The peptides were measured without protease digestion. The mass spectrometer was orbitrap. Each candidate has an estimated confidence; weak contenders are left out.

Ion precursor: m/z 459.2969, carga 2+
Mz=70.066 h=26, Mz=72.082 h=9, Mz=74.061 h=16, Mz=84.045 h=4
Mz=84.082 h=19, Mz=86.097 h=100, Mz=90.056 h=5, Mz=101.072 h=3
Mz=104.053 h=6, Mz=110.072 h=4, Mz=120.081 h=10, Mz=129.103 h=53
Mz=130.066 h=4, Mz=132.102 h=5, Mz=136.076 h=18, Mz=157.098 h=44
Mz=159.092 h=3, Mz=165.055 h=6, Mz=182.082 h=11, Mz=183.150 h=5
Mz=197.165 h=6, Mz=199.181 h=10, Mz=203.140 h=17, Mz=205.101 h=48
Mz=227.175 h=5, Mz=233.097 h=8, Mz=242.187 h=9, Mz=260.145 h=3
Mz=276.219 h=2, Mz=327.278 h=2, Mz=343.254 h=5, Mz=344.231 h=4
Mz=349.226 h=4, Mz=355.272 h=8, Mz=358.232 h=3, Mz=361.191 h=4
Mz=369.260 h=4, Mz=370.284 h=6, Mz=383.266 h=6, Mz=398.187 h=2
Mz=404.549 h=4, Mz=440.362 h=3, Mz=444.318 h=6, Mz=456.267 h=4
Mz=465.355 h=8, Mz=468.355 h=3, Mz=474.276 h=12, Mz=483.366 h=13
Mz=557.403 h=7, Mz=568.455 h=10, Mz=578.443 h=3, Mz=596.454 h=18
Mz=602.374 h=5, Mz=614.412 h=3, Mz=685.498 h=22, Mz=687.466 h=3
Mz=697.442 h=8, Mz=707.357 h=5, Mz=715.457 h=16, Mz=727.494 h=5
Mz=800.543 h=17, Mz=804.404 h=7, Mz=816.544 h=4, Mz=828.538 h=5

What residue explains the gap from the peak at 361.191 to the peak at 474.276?
The gap is 113.085, which matches leucine or isoleucine (L/I), residue mass 113.084.

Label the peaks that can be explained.
90.056 -> y1 +A; 203.140 -> y2 +I; 444.318 -> y4 +KI; 557.403 -> y5 +I; 685.498 -> y6 +K; 343.254 -> y6^2; 816.544 -> y7 +M; 233.097 -> b2 +TM; 361.191 -> b3 +K; 474.276 -> b4 +I; 602.374 -> b5 +K; 715.457 -> b6 +I; 358.232 -> b6^2; 828.538 -> b7 +I; 456.267 -> b4-H2O; 697.442 -> b6-H2O; 349.226 -> b6-H2O^2; 74.061 -> a1; 205.101 -> a2; 687.466 -> a6; 800.543 -> a7; 199.181 -> int(II-CO); 227.175 -> int(II); 242.187 -> int(KI); 260.145 -> int(MK); 355.272 -> int(IKI); 370.284 -> int(KIK); 468.355 -> int(IKII); 483.366 -> int(KIKI); 84.082 -> imm. K-NH3; 86.097 -> imm. L/I; 104.053 -> imm. M

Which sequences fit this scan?
1. TMKIKIIA, 99%

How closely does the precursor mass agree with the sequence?
By calculation the m/z is 459.2963, which means an error of +1.4 ppm.